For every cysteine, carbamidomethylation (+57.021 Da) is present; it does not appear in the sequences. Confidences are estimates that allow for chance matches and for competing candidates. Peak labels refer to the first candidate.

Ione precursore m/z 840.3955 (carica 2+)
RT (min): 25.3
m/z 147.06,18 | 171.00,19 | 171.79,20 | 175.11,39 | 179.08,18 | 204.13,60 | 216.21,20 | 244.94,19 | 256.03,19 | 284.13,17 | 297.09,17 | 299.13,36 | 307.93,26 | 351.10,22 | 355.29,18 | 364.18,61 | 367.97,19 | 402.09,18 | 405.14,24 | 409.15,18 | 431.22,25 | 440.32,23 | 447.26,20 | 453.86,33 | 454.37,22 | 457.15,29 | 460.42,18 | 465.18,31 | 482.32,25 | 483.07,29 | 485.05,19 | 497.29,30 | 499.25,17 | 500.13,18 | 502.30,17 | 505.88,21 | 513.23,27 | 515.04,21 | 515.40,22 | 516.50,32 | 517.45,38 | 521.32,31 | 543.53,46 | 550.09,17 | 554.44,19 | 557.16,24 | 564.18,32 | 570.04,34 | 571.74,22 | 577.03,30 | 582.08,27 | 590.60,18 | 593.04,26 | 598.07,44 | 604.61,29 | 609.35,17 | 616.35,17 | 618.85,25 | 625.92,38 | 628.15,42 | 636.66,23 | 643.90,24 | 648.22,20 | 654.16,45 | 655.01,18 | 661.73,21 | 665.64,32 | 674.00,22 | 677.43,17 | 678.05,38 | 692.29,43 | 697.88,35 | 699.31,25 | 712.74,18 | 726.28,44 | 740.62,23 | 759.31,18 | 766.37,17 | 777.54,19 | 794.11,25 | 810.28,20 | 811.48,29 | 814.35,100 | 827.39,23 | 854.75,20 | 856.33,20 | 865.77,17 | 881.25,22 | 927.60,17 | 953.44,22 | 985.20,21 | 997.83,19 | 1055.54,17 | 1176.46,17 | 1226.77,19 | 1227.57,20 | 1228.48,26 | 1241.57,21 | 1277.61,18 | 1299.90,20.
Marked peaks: 147.06: y1, 204.13: y2, 364.18: y3, 465.18: y4, 497.29: b5, 699.31: b7, 814.35: b8
Sequences that fit:
#1 GRGILAMDESNATCGK, probability 98%
PTMs: only the fixed ones; Precursor mass error: -0.1 ppm; Matched intensity: 13%; Backbone bonds with an ion: 7 of 15; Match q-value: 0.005; Protein match: Fructose-bisphosphate aldolase 1, chloroplastic (ALDCHL, Q42690); Protein's organism: Chlamydomonas reinhardtii; Observed mass: 1678.776 Da

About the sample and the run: Taxonomy: Chlamydomonas reinhardtii. The sample: material: cells; genotype: expressing Venus-3xFLAG-tagged chloroplast protein; treatment: anti-FLAG affinity purification; medium: TP medium, air bubbling, 150 umol photons m-2 s-1 light; extract: FLAG pull-down eluate, in-gel tryptic digest. Proteins were proteolysed with trypsin. The instrument in this experiment was Orbitrap Fusion Lumos. The fragment scans are low resolution (about ±0.5 m/z).